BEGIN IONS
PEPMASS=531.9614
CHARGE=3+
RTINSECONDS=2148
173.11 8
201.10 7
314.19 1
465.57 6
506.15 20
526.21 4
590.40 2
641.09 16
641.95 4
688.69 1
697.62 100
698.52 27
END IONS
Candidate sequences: {"SIITQMLLDEFKR": "90%"}
PTMs: none | Chemical formula: C71H120N18O21S | Mass error: +1.7 ppm | Intensity explained: 70% | Bonds covered: 2 of 12 | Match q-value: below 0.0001 | Observed mass: 1592.862 Da
Peak annotations: 173.11 a2, 201.10 b2, 314.19 b3, 465.57 y11+++, 641.09 y10++, 697.62 y11++

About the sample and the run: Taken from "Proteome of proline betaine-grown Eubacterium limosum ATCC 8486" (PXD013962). The origin of the sample is Eubacterium limosum. The sample: strain: ATCC 8486; material: cells; medium: defined medium with 50 mM proline betaine; treatment: growth substrate proline betaine. Peptides were produced with trypsin as the protease. The instrument used was Orbitrap Fusion. Fragment tolerance: 0.5 m/z.